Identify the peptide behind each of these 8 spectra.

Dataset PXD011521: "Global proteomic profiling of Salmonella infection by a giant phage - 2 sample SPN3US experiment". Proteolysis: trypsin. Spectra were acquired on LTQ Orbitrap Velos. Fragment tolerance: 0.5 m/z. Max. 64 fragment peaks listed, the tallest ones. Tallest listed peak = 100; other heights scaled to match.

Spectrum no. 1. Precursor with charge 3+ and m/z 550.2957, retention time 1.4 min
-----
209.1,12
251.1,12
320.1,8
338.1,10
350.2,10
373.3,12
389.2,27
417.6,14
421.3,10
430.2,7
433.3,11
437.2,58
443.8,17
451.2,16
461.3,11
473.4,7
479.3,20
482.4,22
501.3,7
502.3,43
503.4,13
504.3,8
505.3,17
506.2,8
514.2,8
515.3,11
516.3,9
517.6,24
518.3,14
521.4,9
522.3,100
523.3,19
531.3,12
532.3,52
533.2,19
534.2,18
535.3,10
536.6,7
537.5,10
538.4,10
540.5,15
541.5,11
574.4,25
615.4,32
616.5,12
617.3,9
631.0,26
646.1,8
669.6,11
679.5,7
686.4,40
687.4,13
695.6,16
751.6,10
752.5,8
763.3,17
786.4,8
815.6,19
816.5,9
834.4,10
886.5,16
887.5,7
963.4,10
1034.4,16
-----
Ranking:
1. FGISETQAEAILELK 99%
Chemical formula: C74H121N17O25; Share of listed intensity explained: 38%
Fragment annotation:
-----
209.1,12 [none]
251.1,12 [none]
320.1,8 [none]
338.1,10 [none]
350.2,10 [none]
373.3,12 [b7-18^2]
389.2,27 [y3]
417.6,14 [none]
421.3,10 [none]
430.2,7 [none]
433.3,11 [none]
437.2,58 [none]
443.8,17 [y8^2]
451.2,16 [none]
461.3,11 [none]
473.4,7 [b9-18^2]
479.3,20 [none]
482.4,22 [b9^2]
501.3,7 [none]
502.3,43 [y4]
503.4,13 [y4 isotope]
504.3,8 [none]
505.3,17 [none]
506.2,8 [none]
514.2,8 [none]
515.3,11 [none]
516.3,9 [none]
517.6,24 [none]
518.3,14 [none]
521.4,9 [none]
522.3,100 [none]
523.3,19 [none]
531.3,12 [none]
532.3,52 [none]
533.2,19 [none]
534.2,18 [none]
535.3,10 [none]
536.6,7 [none]
537.5,10 [none]
538.4,10 [none]
540.5,15 [none]
541.5,11 [none]
574.4,25 [b11^2]
615.4,32 [y5]
616.5,12 [y5 isotope]
617.3,9 [none]
631.0,26 [b12^2]
646.1,8 [none]
669.6,11 [none]
679.5,7 [none]
686.4,40 [y6]
687.4,13 [y6 isotope]
695.6,16 [b13^2]
751.6,10 [none]
752.5,8 [none]
763.3,17 [b7]
786.4,8 [none]
815.6,19 [y7]
816.5,9 [y7 isotope]
834.4,10 [b8]
886.5,16 [y8]
887.5,7 [y8 isotope]
963.4,10 [b9]
1034.4,16 [b10]
-----

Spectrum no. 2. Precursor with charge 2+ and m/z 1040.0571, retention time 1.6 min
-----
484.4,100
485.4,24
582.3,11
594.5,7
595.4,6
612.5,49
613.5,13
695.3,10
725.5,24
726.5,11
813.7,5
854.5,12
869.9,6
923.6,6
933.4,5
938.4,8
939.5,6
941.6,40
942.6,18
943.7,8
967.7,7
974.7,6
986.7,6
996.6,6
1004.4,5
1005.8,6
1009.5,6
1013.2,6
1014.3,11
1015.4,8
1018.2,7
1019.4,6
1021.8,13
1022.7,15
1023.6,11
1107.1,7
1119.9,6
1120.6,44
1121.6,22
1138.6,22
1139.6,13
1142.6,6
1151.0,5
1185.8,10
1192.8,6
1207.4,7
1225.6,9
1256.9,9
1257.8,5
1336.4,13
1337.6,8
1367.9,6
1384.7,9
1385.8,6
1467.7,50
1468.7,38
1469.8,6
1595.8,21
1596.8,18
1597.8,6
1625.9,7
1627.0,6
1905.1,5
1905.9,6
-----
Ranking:
1. [-17.0265]-QQTIGALQDTVSELQPVLR 99%
Chemical formula: C90H151N25O31; Share of listed intensity explained: 73%
Fragment annotation:
-----
484.4,100 [y4]
485.4,24 [y4 isotope]
582.3,11 [b6]
594.5,7 [y5-18]
595.4,6 [none]
612.5,49 [y5]
613.5,13 [y5 isotope]
695.3,10 [b7]
725.5,24 [y6]
726.5,11 [y6 isotope]
813.7,5 [y15^2]
854.5,12 [y7]
869.9,6 [none]
923.6,6 [y8-18]
933.4,5 [none]
938.4,8 [b9]
939.5,6 [none]
941.6,40 [y8]
942.6,18 [y8 isotope]
943.7,8 [none]
967.7,7 [none]
974.7,6 [none]
986.7,6 [none]
996.6,6 [none]
1004.4,5 [none]
1005.8,6 [none]
1009.5,6 [none]
1013.2,6 [none]
1014.3,11 [none]
1015.4,8 [none]
1018.2,7 [none]
1019.4,6 [none]
1021.8,13 [none]
1022.7,15 [y9-18]
1023.6,11 [none]
1107.1,7 [none]
1119.9,6 [none]
1120.6,44 [b11-18]
1121.6,22 [none]
1138.6,22 [b11]
1139.6,13 [b11 isotope]
1142.6,6 [none]
1151.0,5 [none]
1185.8,10 [none]
1192.8,6 [none]
1207.4,7 [none]
1225.6,9 [b12]
1256.9,9 [y11]
1257.8,5 [y11 isotope]
1336.4,13 [none]
1337.6,8 [none]
1367.9,6 [y12-17]
1384.7,9 [y12]
1385.8,6 [y12 isotope]
1467.7,50 [b14]
1468.7,38 [b14 isotope]
1469.8,6 [none]
1595.8,21 [b15]
1596.8,18 [b15 isotope]
1597.8,6 [none]
1625.9,7 [y15]
1627.0,6 [y15 isotope]
1905.1,5 [b18]
1905.9,6 [b18 isotope]
-----

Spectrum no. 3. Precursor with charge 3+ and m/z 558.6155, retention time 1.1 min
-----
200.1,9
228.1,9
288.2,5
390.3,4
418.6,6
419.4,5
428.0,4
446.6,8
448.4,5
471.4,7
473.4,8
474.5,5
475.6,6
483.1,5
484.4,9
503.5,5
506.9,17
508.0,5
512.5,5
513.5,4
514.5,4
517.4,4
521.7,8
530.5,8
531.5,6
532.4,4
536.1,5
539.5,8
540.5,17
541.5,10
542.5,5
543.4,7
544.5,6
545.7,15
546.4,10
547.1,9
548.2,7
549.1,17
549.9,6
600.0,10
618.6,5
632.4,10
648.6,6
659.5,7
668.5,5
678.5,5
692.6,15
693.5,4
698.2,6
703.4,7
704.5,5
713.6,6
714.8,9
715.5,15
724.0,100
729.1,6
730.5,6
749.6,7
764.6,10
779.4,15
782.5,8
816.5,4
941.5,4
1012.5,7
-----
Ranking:
1. NLPIETNIM[+15.9949]DLDAAK 99%
Chemical formula: C71H120N18O26S; Share of listed intensity explained: 33%
Fragment annotation:
-----
200.1,9 [a2 or y2-18]
228.1,9 [b2]
288.2,5 [none]
390.3,4 [y7^2]
418.6,6 [none]
419.4,5 [none]
428.0,4 [none]
446.6,8 [none]
448.4,5 [none]
471.4,7 [none]
473.4,8 [none]
474.5,5 [none]
475.6,6 [none]
483.1,5 [none]
484.4,9 [none]
503.5,5 [none]
506.9,17 [none]
508.0,5 [none]
512.5,5 [none]
513.5,4 [none]
514.5,4 [none]
517.4,4 [y5]
521.7,8 [none]
530.5,8 [none]
531.5,6 [none]
532.4,4 [none]
536.1,5 [none]
539.5,8 [none]
540.5,17 [none]
541.5,10 [none]
542.5,5 [none]
543.4,7 [none]
544.5,6 [none]
545.7,15 [y10-18^2 or y10-17^2]
546.4,10 [none]
547.1,9 [none]
548.2,7 [none]
549.1,17 [none]
549.9,6 [none]
600.0,10 [none]
618.6,5 [none]
632.4,10 [y6]
648.6,6 [none]
659.5,7 [none]
668.5,5 [b6]
678.5,5 [none]
692.6,15 [none]
693.5,4 [none]
698.2,6 [none]
703.4,7 [none]
704.5,5 [none]
713.6,6 [none]
714.8,9 [none]
715.5,15 [none]
724.0,100 [y13^2]
729.1,6 [none]
730.5,6 [none]
749.6,7 [none]
764.6,10 [b14^2]
779.4,15 [y7]
782.5,8 [b7]
816.5,4 [none]
941.5,4 [none]
1012.5,7 [none]
-----

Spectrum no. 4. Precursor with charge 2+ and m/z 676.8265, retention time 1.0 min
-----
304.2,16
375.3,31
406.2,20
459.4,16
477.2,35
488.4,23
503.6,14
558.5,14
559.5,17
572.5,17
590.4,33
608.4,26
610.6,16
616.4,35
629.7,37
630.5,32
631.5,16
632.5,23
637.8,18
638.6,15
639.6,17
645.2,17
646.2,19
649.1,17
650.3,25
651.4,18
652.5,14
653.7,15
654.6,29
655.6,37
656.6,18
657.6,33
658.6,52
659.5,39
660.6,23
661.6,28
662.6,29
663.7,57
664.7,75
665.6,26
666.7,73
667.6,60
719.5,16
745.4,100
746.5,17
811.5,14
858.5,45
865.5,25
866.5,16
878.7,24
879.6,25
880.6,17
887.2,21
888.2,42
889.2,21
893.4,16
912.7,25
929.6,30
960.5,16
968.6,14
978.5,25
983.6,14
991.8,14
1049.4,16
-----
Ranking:
1. EYMAIEQLAER 99%
Chemical formula: C58H93N15O20S; Share of listed intensity explained: 29%
Fragment annotation:
-----
304.2,16 [y2]
375.3,31 [y3]
406.2,20 [b3-18]
459.4,16 [none]
477.2,35 [b4-18]
488.4,23 [y4]
503.6,14 [none]
558.5,14 [none]
559.5,17 [none]
572.5,17 [none]
590.4,33 [b5-18]
608.4,26 [b5]
610.6,16 [none]
616.4,35 [y5]
629.7,37 [none]
630.5,32 [none]
631.5,16 [none]
632.5,23 [none]
637.8,18 [none]
638.6,15 [none]
639.6,17 [none]
645.2,17 [none]
646.2,19 [none]
649.1,17 [none]
650.3,25 [none]
651.4,18 [none]
652.5,14 [none]
653.7,15 [none]
654.6,29 [none]
655.6,37 [none]
656.6,18 [none]
657.6,33 [none]
658.6,52 [none]
659.5,39 [none]
660.6,23 [none]
661.6,28 [none]
662.6,29 [none]
663.7,57 [none]
664.7,75 [none]
665.6,26 [none]
666.7,73 [none]
667.6,60 [none]
719.5,16 [none]
745.4,100 [y6]
746.5,17 [y6 isotope]
811.5,14 [none]
858.5,45 [y7]
865.5,25 [b7]
866.5,16 [b7 isotope]
878.7,24 [none]
879.6,25 [none]
880.6,17 [none]
887.2,21 [none]
888.2,42 [none]
889.2,21 [none]
893.4,16 [none]
912.7,25 [none]
929.6,30 [y8]
960.5,16 [b8-18]
968.6,14 [none]
978.5,25 [b8]
983.6,14 [none]
991.8,14 [none]
1049.4,16 [none]
-----

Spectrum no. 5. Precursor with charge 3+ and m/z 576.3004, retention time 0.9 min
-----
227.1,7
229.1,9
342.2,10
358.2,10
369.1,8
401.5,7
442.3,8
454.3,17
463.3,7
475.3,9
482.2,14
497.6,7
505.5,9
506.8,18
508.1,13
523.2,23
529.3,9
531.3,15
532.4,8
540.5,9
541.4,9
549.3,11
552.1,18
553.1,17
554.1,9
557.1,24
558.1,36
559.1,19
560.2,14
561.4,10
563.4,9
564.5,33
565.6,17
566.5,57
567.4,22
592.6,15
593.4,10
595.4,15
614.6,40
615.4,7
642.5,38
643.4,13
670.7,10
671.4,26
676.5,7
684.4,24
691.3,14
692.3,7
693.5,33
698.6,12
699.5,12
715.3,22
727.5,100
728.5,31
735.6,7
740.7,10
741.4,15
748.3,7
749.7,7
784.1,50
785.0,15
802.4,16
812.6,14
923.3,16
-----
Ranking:
1. VEIPGVATSASPSAEVGR 90%
Chemical formula: C73H123N21O27; Share of listed intensity explained: 20%
Fragment annotation:
-----
227.1,7 [none]
229.1,9 [b2]
342.2,10 [b3]
358.2,10 [y7^2]
369.1,8 [none]
401.5,7 [none]
442.3,8 [y4-18]
454.3,17 [none]
463.3,7 [b10^2]
475.3,9 [none]
482.2,14 [none]
497.6,7 [none]
505.5,9 [none]
506.8,18 [b11^2]
508.1,13 [none]
523.2,23 [none]
529.3,9 [none]
531.3,15 [y5 or y11^2]
532.4,8 [none]
540.5,9 [none]
541.4,9 [none]
549.3,11 [none]
552.1,18 [none]
553.1,17 [none]
554.1,9 [none]
557.1,24 [none]
558.1,36 [none]
559.1,19 [none]
560.2,14 [none]
561.4,10 [none]
563.4,9 [none]
564.5,33 [none]
565.6,17 [none]
566.5,57 [y12^2]
567.4,22 [none]
592.6,15 [none]
593.4,10 [none]
595.4,15 [b6]
614.6,40 [none]
615.4,7 [none]
642.5,38 [none]
643.4,13 [none]
670.7,10 [none]
671.4,26 [none]
676.5,7 [none]
684.4,24 [none]
691.3,14 [none]
692.3,7 [none]
693.5,33 [y15^2]
698.6,12 [none]
699.5,12 [none]
715.3,22 [y7]
727.5,100 [none]
728.5,31 [none]
735.6,7 [none]
740.7,10 [none]
741.4,15 [none]
748.3,7 [b16^2]
749.7,7 [none]
784.1,50 [none]
785.0,15 [none]
802.4,16 [y8]
812.6,14 [none]
923.3,16 [none]
-----

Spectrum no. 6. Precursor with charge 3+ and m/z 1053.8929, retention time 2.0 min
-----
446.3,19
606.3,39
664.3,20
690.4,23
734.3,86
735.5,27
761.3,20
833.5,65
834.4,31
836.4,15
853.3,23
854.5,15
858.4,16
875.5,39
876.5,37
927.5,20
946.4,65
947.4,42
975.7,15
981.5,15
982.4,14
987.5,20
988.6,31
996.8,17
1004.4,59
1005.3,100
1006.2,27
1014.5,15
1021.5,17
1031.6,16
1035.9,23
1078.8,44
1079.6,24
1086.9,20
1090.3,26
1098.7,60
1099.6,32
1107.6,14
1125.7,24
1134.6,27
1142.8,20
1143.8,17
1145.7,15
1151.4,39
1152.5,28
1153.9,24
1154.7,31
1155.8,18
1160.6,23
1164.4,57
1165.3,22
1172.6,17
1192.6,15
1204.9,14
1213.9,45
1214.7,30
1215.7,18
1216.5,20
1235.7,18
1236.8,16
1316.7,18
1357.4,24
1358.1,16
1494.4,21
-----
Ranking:
1. SGIAVLSTFQPQQQLQC[+57.0215]LTLLVQC[+57.0215]SLAR 90%
Chemical formula: C137H231N39O42S2; Share of listed intensity explained: 39%
Fragment annotation:
-----
446.3,19 [y4]
606.3,39 [y5]
664.3,20 [none]
690.4,23 [none]
734.3,86 [y6]
735.5,27 [y6 isotope]
761.3,20 [none]
833.5,65 [y7]
834.4,31 [y7 isotope]
836.4,15 [none]
853.3,23 [none]
854.5,15 [none]
858.4,16 [b9-18]
875.5,39 [none]
876.5,37 [none]
927.5,20 [none]
946.4,65 [y8]
947.4,42 [y8 isotope]
975.7,15 [none]
981.5,15 [none]
982.4,14 [none]
987.5,20 [b10-17]
988.6,31 [none]
996.8,17 [none]
1004.4,59 [none]
1005.3,100 [none]
1006.2,27 [none]
1014.5,15 [none]
1021.5,17 [none]
1031.6,16 [none]
1035.9,23 [none]
1078.8,44 [y18^2]
1079.6,24 [none]
1086.9,20 [none]
1090.3,26 [none]
1098.7,60 [b20-18^2]
1099.6,32 [none]
1107.6,14 [b20^2]
1125.7,24 [none]
1134.6,27 [none]
1142.8,20 [y19^2]
1143.8,17 [none]
1145.7,15 [none]
1151.4,39 [none]
1152.5,28 [none]
1153.9,24 [none]
1154.7,31 [none]
1155.8,18 [none]
1160.6,23 [y10]
1164.4,57 [b21^2]
1165.3,22 [none]
1172.6,17 [none]
1192.6,15 [none]
1204.9,14 [b22-18^2]
1213.9,45 [b22^2]
1214.7,30 [none]
1215.7,18 [none]
1216.5,20 [y20^2]
1235.7,18 [none]
1236.8,16 [none]
1316.7,18 [none]
1357.4,24 [none]
1358.1,16 [none]
1494.4,21 [none]
-----

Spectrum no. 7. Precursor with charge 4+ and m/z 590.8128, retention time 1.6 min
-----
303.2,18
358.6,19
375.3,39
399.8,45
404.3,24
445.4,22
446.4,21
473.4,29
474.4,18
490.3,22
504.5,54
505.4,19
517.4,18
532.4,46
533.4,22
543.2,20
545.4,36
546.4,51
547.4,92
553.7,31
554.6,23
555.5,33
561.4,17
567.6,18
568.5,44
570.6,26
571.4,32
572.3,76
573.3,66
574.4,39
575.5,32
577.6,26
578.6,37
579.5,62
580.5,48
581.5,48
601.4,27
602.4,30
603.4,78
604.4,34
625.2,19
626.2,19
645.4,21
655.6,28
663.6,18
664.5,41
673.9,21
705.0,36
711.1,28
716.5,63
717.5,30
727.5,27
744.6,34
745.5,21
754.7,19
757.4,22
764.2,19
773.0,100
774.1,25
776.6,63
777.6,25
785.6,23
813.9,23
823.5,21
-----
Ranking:
1. IVFLGAGSAGC[+57.0215]GIAEQIIAQTQR 99%
Chemical formula: C102H170N30O32S; Share of listed intensity explained: 27%
Fragment annotation:
-----
303.2,18 [y2]
358.6,19 [none]
375.3,39 [none]
399.8,45 [none]
404.3,24 [y3]
445.4,22 [none]
446.4,21 [none]
473.4,29 [b4]
474.4,18 [none]
490.3,22 [none]
504.5,54 [none]
505.4,19 [none]
517.4,18 [b11^2]
532.4,46 [y4]
533.4,22 [none]
543.2,20 [none]
545.4,36 [none]
546.4,51 [none]
547.4,92 [none]
553.7,31 [none]
554.6,23 [none]
555.5,33 [none]
561.4,17 [none]
567.6,18 [none]
568.5,44 [none]
570.6,26 [none]
571.4,32 [none]
572.3,76 [none]
573.3,66 [none]
574.4,39 [none]
575.5,32 [none]
577.6,26 [none]
578.6,37 [none]
579.5,62 [none]
580.5,48 [none]
581.5,48 [none]
601.4,27 [b6]
602.4,30 [b13^2]
603.4,78 [y5]
604.4,34 [y5 isotope]
625.2,19 [none]
626.2,19 [none]
645.4,21 [none]
655.6,28 [none]
663.6,18 [none]
664.5,41 [y12^2]
673.9,21 [none]
705.0,36 [none]
711.1,28 [none]
716.5,63 [y6]
717.5,30 [y6 isotope]
727.5,27 [b8-18]
744.6,34 [y13^2]
745.5,21 [none]
754.7,19 [none]
757.4,22 [none]
764.2,19 [none]
773.0,100 [y14^2]
774.1,25 [none]
776.6,63 [none]
777.6,25 [none]
785.6,23 [none]
813.9,23 [none]
823.5,21 [none]
-----

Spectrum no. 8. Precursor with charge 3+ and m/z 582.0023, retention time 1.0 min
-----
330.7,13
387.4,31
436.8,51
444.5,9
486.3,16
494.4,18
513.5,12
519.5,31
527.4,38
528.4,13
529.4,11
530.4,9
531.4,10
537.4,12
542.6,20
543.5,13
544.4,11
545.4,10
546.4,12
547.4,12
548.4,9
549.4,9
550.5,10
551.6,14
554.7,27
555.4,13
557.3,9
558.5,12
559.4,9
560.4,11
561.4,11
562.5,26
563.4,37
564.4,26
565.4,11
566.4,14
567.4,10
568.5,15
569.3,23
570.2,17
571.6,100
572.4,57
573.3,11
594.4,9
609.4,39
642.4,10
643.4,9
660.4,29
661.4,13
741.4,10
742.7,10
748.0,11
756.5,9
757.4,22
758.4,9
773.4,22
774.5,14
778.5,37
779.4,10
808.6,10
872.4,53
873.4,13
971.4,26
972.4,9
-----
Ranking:
1. KPAHLLLVDDDPGLLK 99%
Chemical formula: C80H134N20O23; Share of listed intensity explained: 38%
Fragment annotation:
-----
330.7,13 [b6^2]
387.4,31 [b7^2]
436.8,51 [y8^2 or b8^2]
444.5,9 [none]
486.3,16 [y9^2]
494.4,18 [b9^2]
513.5,12 [none]
519.5,31 [none]
527.4,38 [y5]
528.4,13 [y5 isotope]
529.4,11 [none]
530.4,9 [none]
531.4,10 [none]
537.4,12 [none]
542.6,20 [none]
543.5,13 [none]
544.4,11 [none]
545.4,10 [none]
546.4,12 [none]
547.4,12 [b5]
548.4,9 [none]
549.4,9 [none]
550.5,10 [none]
551.6,14 [none]
554.7,27 [none]
555.4,13 [none]
557.3,9 [none]
558.5,12 [none]
559.4,9 [none]
560.4,11 [none]
561.4,11 [none]
562.5,26 [none]
563.4,37 [none]
564.4,26 [none]
565.4,11 [none]
566.4,14 [none]
567.4,10 [none]
568.5,15 [none]
569.3,23 [none]
570.2,17 [none]
571.6,100 [none]
572.4,57 [none]
573.3,11 [none]
594.4,9 [none]
609.4,39 [b11^2]
642.4,10 [y6]
643.4,9 [none]
660.4,29 [b6]
661.4,13 [b6 isotope]
741.4,10 [none]
742.7,10 [none]
748.0,11 [none]
756.5,9 [none]
757.4,22 [y7]
758.4,9 [y7 isotope]
773.4,22 [b7]
774.5,14 [b7 isotope]
778.5,37 [none]
779.4,10 [none]
808.6,10 [y15^2]
872.4,53 [y8]
873.4,13 [y8 isotope]
971.4,26 [y9]
972.4,9 [y9 isotope]
-----